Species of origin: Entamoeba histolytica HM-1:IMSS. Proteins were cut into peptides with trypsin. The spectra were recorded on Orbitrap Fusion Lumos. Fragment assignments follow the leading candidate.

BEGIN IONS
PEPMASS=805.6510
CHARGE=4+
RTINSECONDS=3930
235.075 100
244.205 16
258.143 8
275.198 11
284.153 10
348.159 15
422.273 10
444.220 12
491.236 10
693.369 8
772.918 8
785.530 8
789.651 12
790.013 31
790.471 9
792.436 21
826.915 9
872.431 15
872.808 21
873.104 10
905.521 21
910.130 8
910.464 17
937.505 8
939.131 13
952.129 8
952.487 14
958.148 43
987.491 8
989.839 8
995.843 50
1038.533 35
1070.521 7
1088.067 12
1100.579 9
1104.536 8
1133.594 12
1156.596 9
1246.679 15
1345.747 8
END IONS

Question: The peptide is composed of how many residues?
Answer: The peptide is 29 residues long.

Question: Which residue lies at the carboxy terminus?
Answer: K = lysine.

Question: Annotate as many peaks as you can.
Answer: y3 422.273; y9 1133.594; y10 1246.679; y11 1345.747; y13^2 772.918; y16^2 937.505; y18^2 1038.533; y19^2 1088.067; y20^2 1156.596; y23^3 872.431; y24^3 910.130; y26^3 958.148; y27^3 995.843; b2 235.075; b3 348.159; b21-H2O^2 1070.521; precursor-CH4SO^4 789.651; int. LGS 258.143; y24^3 isotope 910.464

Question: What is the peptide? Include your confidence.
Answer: SM[+15.9949]LGSLSTDHVSDTEVAQVLAERPEEFKK
Conf.: 0.99
Next best: n/a

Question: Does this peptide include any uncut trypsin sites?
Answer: 1 found, after K28.

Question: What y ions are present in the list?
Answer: y3, y9, y10, y11, y13, y16, y18, y19, y20, y23, y24, y26 and y27.

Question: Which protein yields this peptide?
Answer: Ubiquitin-conjugating enzyme family protein (EHI_025230, C4M310), residues 113 to 141.